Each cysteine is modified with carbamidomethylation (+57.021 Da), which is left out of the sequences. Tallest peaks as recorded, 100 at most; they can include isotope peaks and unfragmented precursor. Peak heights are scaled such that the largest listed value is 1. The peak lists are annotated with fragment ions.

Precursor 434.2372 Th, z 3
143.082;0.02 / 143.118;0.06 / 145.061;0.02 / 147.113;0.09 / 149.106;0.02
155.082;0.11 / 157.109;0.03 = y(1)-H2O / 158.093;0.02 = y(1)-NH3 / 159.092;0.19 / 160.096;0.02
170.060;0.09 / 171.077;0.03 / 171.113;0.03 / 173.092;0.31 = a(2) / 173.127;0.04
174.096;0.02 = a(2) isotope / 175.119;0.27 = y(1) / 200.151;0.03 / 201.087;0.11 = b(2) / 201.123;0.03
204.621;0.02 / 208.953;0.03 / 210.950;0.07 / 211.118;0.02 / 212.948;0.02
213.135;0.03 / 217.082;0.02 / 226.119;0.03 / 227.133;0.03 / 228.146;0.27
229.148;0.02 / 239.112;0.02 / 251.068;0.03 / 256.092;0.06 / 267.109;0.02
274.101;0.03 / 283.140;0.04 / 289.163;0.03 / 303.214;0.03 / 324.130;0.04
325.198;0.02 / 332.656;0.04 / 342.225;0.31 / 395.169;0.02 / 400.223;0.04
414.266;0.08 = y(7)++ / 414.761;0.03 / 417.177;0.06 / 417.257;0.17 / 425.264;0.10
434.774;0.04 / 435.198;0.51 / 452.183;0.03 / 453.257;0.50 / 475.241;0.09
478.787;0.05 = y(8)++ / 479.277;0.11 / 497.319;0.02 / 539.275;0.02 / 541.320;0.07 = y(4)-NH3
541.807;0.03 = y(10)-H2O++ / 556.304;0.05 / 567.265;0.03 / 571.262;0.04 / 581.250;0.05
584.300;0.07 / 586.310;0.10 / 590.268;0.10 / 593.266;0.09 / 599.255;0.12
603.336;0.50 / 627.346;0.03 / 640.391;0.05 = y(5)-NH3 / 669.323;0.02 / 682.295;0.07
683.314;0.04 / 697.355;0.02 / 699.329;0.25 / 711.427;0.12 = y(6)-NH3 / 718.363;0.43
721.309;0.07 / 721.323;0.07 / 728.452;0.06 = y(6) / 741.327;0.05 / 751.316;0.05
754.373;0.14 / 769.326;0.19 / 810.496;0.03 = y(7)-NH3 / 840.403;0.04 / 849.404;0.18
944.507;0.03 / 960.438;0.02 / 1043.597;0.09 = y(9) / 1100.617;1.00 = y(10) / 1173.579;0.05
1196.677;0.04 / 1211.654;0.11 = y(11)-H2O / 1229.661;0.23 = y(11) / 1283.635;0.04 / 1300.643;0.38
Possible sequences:
1. AEGSEVAVVQRR, confident
Modifications: none; Precursor error: +0.2 ppm; Measured neutral mass: 1299.690 Da; Order not shown by the fragments: A7-R11
Probable co-eluting peptide: RAPQMDWNRK, charge 3, m/z 434.56; its peaks: 147.113 -> y(1), 228.146 -> b(2), 303.214 -> y(2), 325.198 -> b(3), 417.257 -> y(3), 453.257 -> b(4), 584.300 -> b(5), 603.336 -> y(4), 699.329 -> b(6), 718.363 -> y(5), 849.404 -> y(6)

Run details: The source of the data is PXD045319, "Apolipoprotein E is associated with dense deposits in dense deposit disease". The sample was sourced from Homo sapiens. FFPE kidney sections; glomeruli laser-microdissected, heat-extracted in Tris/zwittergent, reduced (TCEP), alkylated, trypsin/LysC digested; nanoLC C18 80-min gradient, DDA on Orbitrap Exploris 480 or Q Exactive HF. Experimental condition: material: laser-microdissected glomeruli (FFPE kidney biopsy); clinical group: C3 glomerulonephritis. Digestion of the proteins employed trypsin.